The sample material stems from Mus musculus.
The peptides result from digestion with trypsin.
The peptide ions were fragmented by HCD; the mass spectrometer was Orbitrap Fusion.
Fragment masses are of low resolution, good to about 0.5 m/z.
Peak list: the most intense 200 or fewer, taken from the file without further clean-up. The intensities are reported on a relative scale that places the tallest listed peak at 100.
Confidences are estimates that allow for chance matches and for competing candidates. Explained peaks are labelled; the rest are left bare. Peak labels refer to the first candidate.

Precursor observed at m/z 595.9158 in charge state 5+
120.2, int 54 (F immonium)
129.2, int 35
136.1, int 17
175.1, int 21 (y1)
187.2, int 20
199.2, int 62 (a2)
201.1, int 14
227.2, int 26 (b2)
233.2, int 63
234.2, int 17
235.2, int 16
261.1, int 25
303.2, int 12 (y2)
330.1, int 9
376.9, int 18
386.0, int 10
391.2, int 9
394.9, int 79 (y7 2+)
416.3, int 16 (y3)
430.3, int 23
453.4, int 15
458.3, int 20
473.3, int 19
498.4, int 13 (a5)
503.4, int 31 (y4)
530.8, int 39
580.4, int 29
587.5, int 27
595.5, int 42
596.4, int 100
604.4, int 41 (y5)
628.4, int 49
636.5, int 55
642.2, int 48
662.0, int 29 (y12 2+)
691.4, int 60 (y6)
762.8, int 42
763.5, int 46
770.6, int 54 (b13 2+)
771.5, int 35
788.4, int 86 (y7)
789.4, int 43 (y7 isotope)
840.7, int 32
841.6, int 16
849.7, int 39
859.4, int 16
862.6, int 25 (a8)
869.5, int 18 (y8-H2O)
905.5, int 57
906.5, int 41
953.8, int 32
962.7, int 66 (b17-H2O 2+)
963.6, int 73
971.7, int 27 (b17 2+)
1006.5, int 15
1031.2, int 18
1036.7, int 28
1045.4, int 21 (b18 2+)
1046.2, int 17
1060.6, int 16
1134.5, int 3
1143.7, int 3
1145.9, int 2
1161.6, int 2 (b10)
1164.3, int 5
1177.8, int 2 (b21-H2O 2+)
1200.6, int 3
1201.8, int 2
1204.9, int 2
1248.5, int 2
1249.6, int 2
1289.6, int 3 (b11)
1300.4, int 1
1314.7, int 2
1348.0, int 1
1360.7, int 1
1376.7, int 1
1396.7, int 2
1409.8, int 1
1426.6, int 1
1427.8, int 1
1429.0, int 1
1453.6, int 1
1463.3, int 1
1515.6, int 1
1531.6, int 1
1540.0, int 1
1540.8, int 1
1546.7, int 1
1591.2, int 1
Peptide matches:
1. LLGELHNLRDQHLNNSSFVPSTSLQR - 99%
Molecular formula: C128H207N41O41
Theoretical neutral mass: 2974.5373 Da
Mass error: +1.8 ppm
Source protein: Pericentriolar material 1 protein (Pcm1, Q9R0L6)
Protein positions: 413-438
Species: Mus musculus
Observed mass: 2974.543 Da
Residues the ladder does not order: G3-D10, H12-L13, N15-S17